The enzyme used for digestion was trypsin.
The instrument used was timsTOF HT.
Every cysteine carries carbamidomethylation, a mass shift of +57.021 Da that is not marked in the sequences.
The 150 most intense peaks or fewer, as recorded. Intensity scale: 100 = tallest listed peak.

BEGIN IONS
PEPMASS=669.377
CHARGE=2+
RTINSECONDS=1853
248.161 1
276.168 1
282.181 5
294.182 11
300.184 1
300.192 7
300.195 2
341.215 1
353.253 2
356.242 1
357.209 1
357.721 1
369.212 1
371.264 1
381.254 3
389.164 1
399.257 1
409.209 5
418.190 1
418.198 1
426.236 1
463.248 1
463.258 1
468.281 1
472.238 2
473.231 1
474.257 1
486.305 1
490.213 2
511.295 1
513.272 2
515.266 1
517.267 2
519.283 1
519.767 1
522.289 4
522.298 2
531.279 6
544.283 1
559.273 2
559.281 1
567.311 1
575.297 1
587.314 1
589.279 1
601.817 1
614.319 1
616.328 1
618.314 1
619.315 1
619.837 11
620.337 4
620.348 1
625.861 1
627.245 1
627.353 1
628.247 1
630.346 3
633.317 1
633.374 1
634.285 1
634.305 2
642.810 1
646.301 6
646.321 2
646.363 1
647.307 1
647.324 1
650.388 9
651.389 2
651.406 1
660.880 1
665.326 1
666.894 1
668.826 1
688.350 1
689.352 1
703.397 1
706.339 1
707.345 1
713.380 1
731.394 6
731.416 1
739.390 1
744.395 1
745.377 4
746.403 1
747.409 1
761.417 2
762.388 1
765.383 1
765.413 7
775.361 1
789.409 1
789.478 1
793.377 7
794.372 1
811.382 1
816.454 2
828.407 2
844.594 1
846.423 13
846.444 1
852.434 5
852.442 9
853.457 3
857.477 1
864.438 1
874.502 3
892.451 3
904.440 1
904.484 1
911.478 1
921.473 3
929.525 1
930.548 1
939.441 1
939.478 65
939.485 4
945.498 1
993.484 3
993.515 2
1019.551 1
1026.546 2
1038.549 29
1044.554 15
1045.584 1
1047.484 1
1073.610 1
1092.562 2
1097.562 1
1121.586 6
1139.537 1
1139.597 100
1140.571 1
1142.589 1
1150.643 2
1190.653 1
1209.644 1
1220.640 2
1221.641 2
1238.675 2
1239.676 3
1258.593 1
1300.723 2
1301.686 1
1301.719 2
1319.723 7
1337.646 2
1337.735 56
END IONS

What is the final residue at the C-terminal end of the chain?
Lysine (K)

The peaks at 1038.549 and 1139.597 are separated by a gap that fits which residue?
For a gap of 101.048, the match is threonine (T), with residue mass 101.048.

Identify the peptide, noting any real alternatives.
{"VVTVSSDKIDFK": "99%"}

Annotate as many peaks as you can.
282.181 = b3-H2O, 294.182 = y2, 300.192 = b3, 371.264 = a4, 381.254 = b4-H2O, 389.164 = internal VSSD, 399.257 = b4, 409.209 = y3, 468.281 = b5-H2O, 472.238 = internal DKID, 522.289 = y4, 587.314 = b11-H2O++, 619.837 = y11++, 620.337 = y11++ iso1, 650.388 = y5, 651.389 = y5 iso1, 688.350 = b7, 689.352 = b7 iso1, 765.413 = y6, 816.454 = b8, 852.442 = y7, 921.473 = y8-H2O, 929.525 = b9, 939.478 = y8, 1026.546 = b10-H2O, 1038.549 = y9, 1044.554 = b10, 1121.586 = y10-H2O, 1139.597 = y10, 1220.640 = y11-H2O, 1221.641 = y11-H2O iso1, 1238.675 = y11, 1337.735 = parent

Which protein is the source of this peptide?
Acyl-CoA thioesterase (D1631_08035, A0A3M7TED5), residues 54 to 65 (not unique: other genes encoding it, 1).

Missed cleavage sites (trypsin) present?
Number missed: 1, directly after K8.

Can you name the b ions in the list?
b3, b4, b7, b8, b9 and b10.